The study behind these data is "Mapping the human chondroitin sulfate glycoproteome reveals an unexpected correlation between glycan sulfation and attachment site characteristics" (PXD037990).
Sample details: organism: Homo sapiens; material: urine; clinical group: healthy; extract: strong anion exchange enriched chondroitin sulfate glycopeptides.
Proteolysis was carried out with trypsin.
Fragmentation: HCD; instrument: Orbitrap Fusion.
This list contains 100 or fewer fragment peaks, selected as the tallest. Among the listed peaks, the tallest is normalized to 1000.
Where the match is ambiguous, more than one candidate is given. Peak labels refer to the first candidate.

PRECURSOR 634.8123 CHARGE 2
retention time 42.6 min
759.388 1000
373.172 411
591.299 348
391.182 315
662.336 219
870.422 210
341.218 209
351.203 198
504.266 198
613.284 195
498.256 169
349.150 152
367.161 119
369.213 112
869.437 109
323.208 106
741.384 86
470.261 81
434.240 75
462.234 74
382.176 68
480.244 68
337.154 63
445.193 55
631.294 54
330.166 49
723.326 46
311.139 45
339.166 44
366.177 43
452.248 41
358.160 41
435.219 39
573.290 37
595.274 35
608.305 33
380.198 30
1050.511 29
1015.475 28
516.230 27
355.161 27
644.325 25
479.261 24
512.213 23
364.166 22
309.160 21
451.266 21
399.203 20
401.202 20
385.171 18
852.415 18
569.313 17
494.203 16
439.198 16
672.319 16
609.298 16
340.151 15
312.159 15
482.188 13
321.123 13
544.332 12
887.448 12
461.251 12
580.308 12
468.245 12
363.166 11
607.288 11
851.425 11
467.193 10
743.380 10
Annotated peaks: y(3) at 391.182 | y(4) at 504.266 | y(5) at 591.299 | y(6) at 662.336 | y(7) at 759.388 | y(7) 2+ at 380.198 | y(8) at 887.448 | y(9) at 1050.511 | b(3) at 382.176 | b(5) at 607.288 | y(3)-H2O at 373.172 | y(5)-H2O at 573.290 | y(6)-H2O at 644.325 | y(7)-H2O at 741.384 | y(8)-H2O at 869.437 | y(8)-NH3 at 870.422 | y(8)-H2O 2+ at 435.219 | b(3)-H2O at 364.166 | int(FY) at 311.139 | int(SIE) at 330.166 | int(IED-H2O) at 340.151 | int(IED) at 358.160 | int(PASI) at 369.213 | int(ASIE) at 401.202 | int(FYQ) at 439.198 | int(SIED) at 445.193 | int(PASIE) at 498.256 | int(PASIED) at 613.284
ID: AFYQPASIEDK
Reliability: 0.99
PTMs: none
Explained intensity: 68%
Cleavages seen: 7 of 10